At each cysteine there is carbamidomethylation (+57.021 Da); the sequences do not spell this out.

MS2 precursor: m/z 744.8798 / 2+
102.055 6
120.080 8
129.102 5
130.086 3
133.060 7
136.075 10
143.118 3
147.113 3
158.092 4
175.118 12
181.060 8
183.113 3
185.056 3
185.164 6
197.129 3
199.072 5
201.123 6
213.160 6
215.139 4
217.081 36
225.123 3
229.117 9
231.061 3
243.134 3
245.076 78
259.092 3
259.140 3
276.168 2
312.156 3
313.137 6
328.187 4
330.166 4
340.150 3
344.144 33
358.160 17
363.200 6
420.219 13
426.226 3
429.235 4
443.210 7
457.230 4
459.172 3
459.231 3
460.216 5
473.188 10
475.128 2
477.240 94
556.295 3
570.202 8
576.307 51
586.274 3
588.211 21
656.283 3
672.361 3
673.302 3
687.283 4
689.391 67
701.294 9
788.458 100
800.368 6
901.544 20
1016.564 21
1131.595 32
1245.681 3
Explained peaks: y1 175.118; y2 276.168; y3 363.200; y4 420.219; y5 477.240; y6 576.307; y7 689.391; y8 788.458; y9 901.544; y10 1016.564; y11 1131.595; b2 245.076; b3 358.160; b4 473.188; b5 588.211; b6 701.294; b7 800.368; y1-17 158.092; y2-17 259.140; y5-18 459.231; y5-17 460.216; y7-17 672.361; b3-18 340.150; b5-18 570.202; a2 217.081; a3 330.166; a6 673.302; int. IV-28 185.164; int. ID-28 201.123; int. IV 213.160; int. EI-28 215.139; int. EI-18 225.123; int. ID 229.117; int. DD 231.061; int. EI 243.134; int. DIV 328.187; int. IDD 344.144; int. DDIV 443.210; int. IDDI 457.230; imm(E) 102.055
What it could be:
  DEIDDIVLVGGSTR [0.99]
Modifications: none | Molecular formula: C62H105N17O25 | Intensity explained: 88% | Bond coverage: 12 of 13 | Observed mass: 1487.745 Da

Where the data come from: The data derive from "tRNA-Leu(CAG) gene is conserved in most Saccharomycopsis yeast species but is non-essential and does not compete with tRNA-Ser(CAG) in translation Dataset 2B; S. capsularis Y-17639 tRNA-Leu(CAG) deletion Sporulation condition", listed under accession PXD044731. The specimen is from Saccharomycopsis capsularis. Proteolysis was carried out with trypsin. Recorded on Q Exactive. These are deconvoluted peaks, so an ion of higher charge, the precursor included, can appear at its 1+ m/z.